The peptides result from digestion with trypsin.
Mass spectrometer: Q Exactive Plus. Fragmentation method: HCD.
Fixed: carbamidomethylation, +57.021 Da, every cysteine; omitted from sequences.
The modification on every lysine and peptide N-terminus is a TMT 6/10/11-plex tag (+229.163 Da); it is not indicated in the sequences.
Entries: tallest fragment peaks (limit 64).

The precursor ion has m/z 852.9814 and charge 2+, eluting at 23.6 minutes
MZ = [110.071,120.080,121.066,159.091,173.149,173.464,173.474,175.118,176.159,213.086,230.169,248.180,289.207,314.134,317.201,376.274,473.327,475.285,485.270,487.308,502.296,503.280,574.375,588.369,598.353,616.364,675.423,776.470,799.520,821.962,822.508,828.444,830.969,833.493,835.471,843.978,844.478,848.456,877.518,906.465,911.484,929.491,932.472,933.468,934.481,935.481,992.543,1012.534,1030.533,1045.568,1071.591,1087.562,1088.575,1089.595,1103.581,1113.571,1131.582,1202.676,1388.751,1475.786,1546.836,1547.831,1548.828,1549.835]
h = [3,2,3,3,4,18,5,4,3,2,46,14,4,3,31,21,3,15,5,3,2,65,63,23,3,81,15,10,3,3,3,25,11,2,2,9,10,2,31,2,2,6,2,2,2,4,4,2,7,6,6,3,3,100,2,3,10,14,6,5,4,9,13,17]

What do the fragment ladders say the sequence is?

A neutral mass of 1703.948 Da follows from the precursor at m/z 852.9814 with charge 2+.

The y-ion series, read from the C-terminus, with a start of 19.018 (water plus a proton):
y1 376.274: +357.256 = K(+229.16)
y3 574.375: +198.101 = possibly P + T (order not shown)
y4 675.423: +101.048 = T
y5 776.470: +101.047 = T
y6 877.518: +101.048 = T
y7 992.543: +115.025 = D
y8 1089.595: +97.052 = P
y9 1202.676: +113.081 = L/I
y10 1388.751: +186.075 = W
Beyond the last y ion, up to the whole peptide (MH+): 316.20 = S with the terminal +229.16

b fragments, read from the N-terminus, starting with one proton (1.007):
b1 317.201: +316.194 = S with the terminal +229.16
b2 503.280: +186.079 = W
b3 616.364: +113.084 = L/I
b5 828.444: +212.080 = possibly D + P (order not shown)
b6 929.491: +101.047 = T
b7 1030.533: +101.042 = T
b8 1131.582: +101.049 = T
Last b -> MH+ - H2O (whole peptide): 555.36 = residues not identified by this step

What the steps support is SWLPDTTT{198.101}K; they leave the rest open. L stands for leucine or isoleucine, which have the same mass.

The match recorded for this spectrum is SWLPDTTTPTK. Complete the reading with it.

The gap of 198.101 is PT, calculated 198.100.
Calculated mass 1703.950 Da; observed 1703.948 Da.

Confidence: secure
Peak assignments:
m/z 159.091: immonium W
m/z 213.086: internal PD
m/z 230.169: tag ion
m/z 289.207: a1
m/z 314.134: internal PDT
m/z 317.201: b1
m/z 376.274: y1
m/z 475.285: a2
m/z 485.270: b2-H2O
m/z 503.280: b2
m/z 574.375: y3
m/z 588.369: a3
m/z 598.353: b3-H2O
m/z 616.364: b3
m/z 675.423: y4
m/z 776.470: y5
m/z 828.444: b5
m/z 843.978: prec-H2O(2+)
m/z 844.478: prec-H2O(2+) isotope
m/z 877.518: y6
m/z 911.484: b6-H2O
m/z 929.491: b6
m/z 992.543: y7
m/z 1012.534: b7-H2O
m/z 1030.533: b7
m/z 1071.591: y8-H2O
m/z 1089.595: y8
m/z 1113.571: b8-H2O
m/z 1131.582: b8
m/z 1202.676: y9
m/z 1388.751: y10